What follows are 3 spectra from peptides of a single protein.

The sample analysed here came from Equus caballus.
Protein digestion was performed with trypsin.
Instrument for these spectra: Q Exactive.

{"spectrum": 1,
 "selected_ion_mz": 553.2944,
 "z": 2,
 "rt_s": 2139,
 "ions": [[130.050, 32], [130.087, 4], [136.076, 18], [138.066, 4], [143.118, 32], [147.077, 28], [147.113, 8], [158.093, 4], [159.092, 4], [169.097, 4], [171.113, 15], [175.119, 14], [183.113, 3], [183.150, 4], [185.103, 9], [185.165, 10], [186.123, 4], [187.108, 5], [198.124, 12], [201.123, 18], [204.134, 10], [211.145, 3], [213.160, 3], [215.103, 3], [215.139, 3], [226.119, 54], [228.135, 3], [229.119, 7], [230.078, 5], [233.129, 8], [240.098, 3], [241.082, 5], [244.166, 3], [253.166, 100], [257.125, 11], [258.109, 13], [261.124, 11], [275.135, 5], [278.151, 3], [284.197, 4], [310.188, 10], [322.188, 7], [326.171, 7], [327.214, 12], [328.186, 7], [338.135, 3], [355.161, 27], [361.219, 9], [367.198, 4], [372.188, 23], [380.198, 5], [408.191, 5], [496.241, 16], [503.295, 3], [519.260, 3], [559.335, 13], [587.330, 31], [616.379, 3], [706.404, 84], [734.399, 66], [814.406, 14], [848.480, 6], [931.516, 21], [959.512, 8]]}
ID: [+57.0215]-IRPYFPQQ
Chance of being right: 90%
Interpreted peaks:
  147.077 y1 +Q
  275.135 y2 +Q
  372.188 y3 +P
  519.260 y4 +F
  171.113 b1 +[+57.0215]-I
  327.214 b2 +R
  587.330 b4 +PY
  734.399 b5 +F
  959.512 b7 +PQ
  130.050 y1-NH3
  257.125 y2-H2O
  258.109 y2-NH3
  355.161 y3-NH3
  310.188 b2-NH3
  143.118 a1
  559.335 a4
  706.404 a5
  931.516 a7
  408.191 internal-PYF
  136.076 Y immonium

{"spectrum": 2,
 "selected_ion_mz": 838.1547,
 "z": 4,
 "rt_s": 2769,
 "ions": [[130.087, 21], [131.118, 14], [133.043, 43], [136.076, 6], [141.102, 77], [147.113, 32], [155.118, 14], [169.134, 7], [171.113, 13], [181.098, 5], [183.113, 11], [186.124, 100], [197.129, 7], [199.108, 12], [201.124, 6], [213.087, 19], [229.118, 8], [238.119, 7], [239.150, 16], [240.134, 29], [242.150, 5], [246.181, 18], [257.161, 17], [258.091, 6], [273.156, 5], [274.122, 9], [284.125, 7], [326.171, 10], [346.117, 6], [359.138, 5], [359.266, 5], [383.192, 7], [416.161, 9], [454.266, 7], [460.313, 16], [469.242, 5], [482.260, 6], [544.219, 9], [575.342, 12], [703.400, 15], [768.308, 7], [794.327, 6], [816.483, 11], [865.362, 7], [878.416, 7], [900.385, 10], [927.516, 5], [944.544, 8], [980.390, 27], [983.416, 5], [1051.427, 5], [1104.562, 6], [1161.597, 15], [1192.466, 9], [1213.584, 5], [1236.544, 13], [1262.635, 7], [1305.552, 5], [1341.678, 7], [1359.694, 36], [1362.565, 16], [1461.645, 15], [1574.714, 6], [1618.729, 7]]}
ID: [+57.0215]-KAPDAGGC[+57.0215]VHADPDLGVLC[+57.0215]PTGC[+57.0215]QLQDTLVK
Chance of being right: 90%
Interpreted peaks:
  147.113 y1 +K
  246.181 y2 +V
  359.266 y3 +L
  460.313 y4 +T
  575.342 y5 +D
  703.400 y6 +Q
  816.483 y7 +L
  944.544 y8 +Q
  1161.597 y10 +GC[+57.0215]
  1262.635 y11 +T
  1359.694 y12 +P
  186.124 b1 +[+57.0215]-K
  257.161 b2 +A
  469.242 b4 +PD
  1236.544 b12
  1618.729 b16
  130.087 y1-NH3
  927.516 y8-NH3
  1341.678 y12-H2O
  239.150 b2-H2O
  240.134 b2-NH3
  171.113 internal-LG
  181.098 internal-PT-H2O
  199.108 internal-PT
  201.124 internal-DL-CO
  213.087 internal-PD
  229.118 internal-DL
  242.150 internal-QL
  258.091 internal-C[+57.0215]P
  274.122 internal-LC[+57.0215]
  284.125 internal-APD
  326.171 internal-PDL
  346.117 internal-GC[+57.0215]Q
  359.138 internal-C[+57.0215]PT
  383.192 internal-PDLG
  416.161 internal-C[+57.0215]PTG
  482.260 internal-PDLGV
  544.219 internal-PTGC[+57.0215]Q
  133.043 C(cam) immonium

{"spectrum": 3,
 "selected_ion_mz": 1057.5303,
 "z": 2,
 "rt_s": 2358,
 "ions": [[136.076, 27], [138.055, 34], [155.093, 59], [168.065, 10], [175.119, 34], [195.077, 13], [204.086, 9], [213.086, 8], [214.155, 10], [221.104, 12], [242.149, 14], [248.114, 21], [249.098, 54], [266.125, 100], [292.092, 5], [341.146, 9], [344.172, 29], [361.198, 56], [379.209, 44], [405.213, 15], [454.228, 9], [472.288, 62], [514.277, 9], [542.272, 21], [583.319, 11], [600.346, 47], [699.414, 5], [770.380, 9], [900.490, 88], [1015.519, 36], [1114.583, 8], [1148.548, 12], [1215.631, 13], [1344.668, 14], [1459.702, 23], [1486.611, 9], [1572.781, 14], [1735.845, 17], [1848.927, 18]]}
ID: HQLYIDETVN[+0.9840]SNVPTNIR
Chance of being right: 98%
Interpreted peaks:
  175.119 y1 +R
  600.346 y5
  699.414 y6 +V
  900.490 y8 +SN
  1015.519 y9 +N[+0.9840]
  1114.583 y10 +V
  1215.631 y11 +T
  1344.668 y12 +E
  1459.702 y13 +D
  1572.781 y14 +I
  1735.845 y15 +Y
  1848.927 y16 +L
  266.125 b2 +HQ
  379.209 b3 +L
  542.272 b4 +Y
  770.380 b6 +ID
  583.319 y5-NH3
  248.114 b2-H2O
  249.098 b2-NH3
  361.198 b3-H2O
  514.277 a4
  214.155 internal-QL-CO
  242.149 internal-QL
  405.213 internal-QLY
  136.076 Y immonium

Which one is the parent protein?
Fibrinogen beta chain (FGB, F6PH38).

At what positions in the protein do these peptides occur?
KAPDAGGCVHADPDLGVLCPTGCQLQDTLVK (92-122), HQLYIDETVNSNVPTNIR (183-200), IRPYFPQQ (488-495).

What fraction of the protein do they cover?
Residues covered: 57; residues in the protein: 495; coverage: 12%.